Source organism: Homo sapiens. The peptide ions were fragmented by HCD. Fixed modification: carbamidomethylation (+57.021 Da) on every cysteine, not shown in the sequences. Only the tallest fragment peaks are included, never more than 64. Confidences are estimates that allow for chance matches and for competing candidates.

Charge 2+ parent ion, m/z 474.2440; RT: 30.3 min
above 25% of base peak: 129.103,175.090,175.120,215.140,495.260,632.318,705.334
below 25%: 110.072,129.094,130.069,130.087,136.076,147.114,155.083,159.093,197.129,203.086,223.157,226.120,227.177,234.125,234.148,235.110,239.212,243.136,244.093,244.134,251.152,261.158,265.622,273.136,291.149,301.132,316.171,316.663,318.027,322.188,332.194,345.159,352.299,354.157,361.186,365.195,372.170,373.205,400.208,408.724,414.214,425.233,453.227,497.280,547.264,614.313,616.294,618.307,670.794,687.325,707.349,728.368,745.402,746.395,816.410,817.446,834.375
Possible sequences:
- MALHYANK 99%
PTMs: none
Calculated mass: 946.4695 Da
Precursor error: +4.2 ppm
Intensity explained: 43%
Organism: Homo sapiens
Fragment ions:
y1-H2O: 129.10
y4: 495.26
a2: 175.09
y5: 632.32
b2: 203.09
imm H: 110.07
y5^2: 316.66
y1: 147.11
internal ALH: 322.19
y1-NH3: 130.09
a4: 425.23
internal LHY: 414.21
y3: 332.19
y6: 745.40
y2: 261.16
y2-NH3: 244.13
y6^2: 373.21
b4: 453.23
b5: 616.29
y7^2: 408.72
imm Y: 136.08
b3: 316.17
y7-NH3^2: 400.21
internal HYA: 372.17